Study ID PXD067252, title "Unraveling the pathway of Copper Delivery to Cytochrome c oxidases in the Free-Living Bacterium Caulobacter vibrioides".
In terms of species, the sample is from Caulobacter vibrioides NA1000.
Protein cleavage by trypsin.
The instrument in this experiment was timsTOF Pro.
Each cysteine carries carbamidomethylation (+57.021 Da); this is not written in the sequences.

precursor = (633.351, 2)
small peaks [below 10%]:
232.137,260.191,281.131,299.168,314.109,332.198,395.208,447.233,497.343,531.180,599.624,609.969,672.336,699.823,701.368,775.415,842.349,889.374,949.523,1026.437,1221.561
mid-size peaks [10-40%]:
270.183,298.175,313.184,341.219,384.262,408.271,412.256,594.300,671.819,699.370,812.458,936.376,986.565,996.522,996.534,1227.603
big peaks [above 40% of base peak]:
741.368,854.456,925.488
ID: LGVAAIFFQSGR
Match confidence: 99%
PTMs: none
Monoisotopic mass: 1264.6928 Da
Share of listed intensity explained: 54%
Bond coverage: 7 of 11
Protein: DoxX family protein (CCNA_03366, A0A0H3CC51)
Residues: 34-45
Protein's organism: Caulobacter vibrioides
Observed mass: 1264.687 Da
Residues the ladder does not order: L1-V3, Q9-S10, G11-R12
Peaks accounted for: 232.14 = y2 | 270.18 = b3 | 332.20 = int(AIF) | 341.22 = b4 | 384.26 = a5 | 412.26 = b5 | 447.23 = y4 | 594.30 = y5 | 741.37 = y6 | 854.46 = y7 | 925.49 = y8 | 996.52 = y9